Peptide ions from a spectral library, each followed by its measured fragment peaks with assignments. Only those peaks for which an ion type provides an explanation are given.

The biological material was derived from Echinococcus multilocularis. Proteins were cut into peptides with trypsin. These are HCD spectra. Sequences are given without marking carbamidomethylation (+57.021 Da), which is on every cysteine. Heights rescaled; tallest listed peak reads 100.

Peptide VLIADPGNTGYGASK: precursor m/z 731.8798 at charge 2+
129.103, 14 "y1-18";
130.087, 3 "y1-17";
136.075, 4 "immonium Y";
147.113, 7 "y1";
155.081, 4 "int(PG)";
157.134, 7 "int(IA-28)";
185.128, 11 "int(IA)";
185.165, 64 "a2";
199.181, 10 "int(LI-28)";
213.160, 88 "b2";
227.176, 7 "int(LI)";
234.145, 6 "y2";
269.125, 4 "int(PGN)";
284.123, 4 "int(ADP)";
298.213, 4 "int(LIA)";
300.155, 19 "int(IAD)";
326.244, 15 "b3";
362.203, 10 "y4";
397.282, 3 "b4";
413.236, 3 "int(LIAD)";
476.231, 16 "y10(2+)";
525.271, 6 "y5";
582.288, 11 "y6";
590.254, 3 "int(PGNTGY)";
683.335, 8 "y7";
797.382, 5 "y8";
854.402, 8 "y9";
933.442, 8 "y10-18";
934.429, 6 "y10-17";
951.453, 100 "y10";
1066.482, 12 "y11";
1137.514, 13 "y12";
1250.607, 5 "y13"
P(correct): 0.99

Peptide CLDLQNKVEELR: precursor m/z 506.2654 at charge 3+
133.043, 39 "a1";
158.092, 9 "y1-17";
175.119, 40 "y1";
201.124, 29 "int(LD-28)";
229.120, 8 "int(LD)";
242.149, 6 "int(LQ)";
243.146, 6 "int(NK)";
246.127, 100 "a2";
271.177, 5 "y2-17";
274.122, 11 "b2";
288.203, 48 "y2";
357.178, 5 "int(DLQ)";
389.148, 18 "b3";
417.246, 15 "y3";
499.274, 7 "y8-18(2+)";
499.769, 12 "y8-17(2+)";
546.288, 50 "y4";
564.823, 9 "y9(2+)";
613.824, 6 "y10-17(2+)";
622.341, 11 "y10(2+)";
645.357, 52 "y5";
773.452, 17 "y6";
870.461, 9 "y7-17";
887.496, 29 "y7";
998.524, 6 "y8-17";
1015.548, 7 "y8"
P(correct): 0.99

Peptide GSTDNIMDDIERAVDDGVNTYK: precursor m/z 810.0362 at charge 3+
228.098, 19 "b3-18";
310.175, 30 "y2";
331.125, 15 "int(TDN)";
411.223, 18 "y3";
458.151, 27 "b5-17";
525.270, 17 "y4";
588.256, 15 "b6";
681.357, 29 "y6";
740.378, 26 "y13(2+)";
796.383, 23 "y7";
797.887, 22 "y14(2+)";
855.401, 33 "y15(2+)";
911.417, 19 "y8";
912.408, 19 "y16-17(2+)";
920.923, 100 "y16(2+)";
977.473, 23 "y17(2+)";
1034.488, 15 "y18(2+)"
P(correct): 0.99

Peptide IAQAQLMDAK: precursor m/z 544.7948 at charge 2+
84.045, 29 "immonium Q-17";
84.082, 15 "immonium K-17";
86.097, 100 "immonium L/I";
101.072, 45 "immonium Q";
129.102, 36 "y1-18";
130.086, 11 "y1-17";
147.113, 15 "y1";
157.134, 33 "a2";
185.128, 21 "b2";
201.125, 6 "y2-17";
218.150, 31 "y2";
313.187, 18 "b3";
333.176, 19 "y3";
443.727, 9 "y8-18(2+)";
464.216, 17 "y4";
577.298, 15 "y5";
688.328, 10 "y6-17";
705.361, 10 "y6";
776.395, 26 "y7";
887.433, 12 "y8-17";
975.476, 9 "y9"
P(correct): 0.99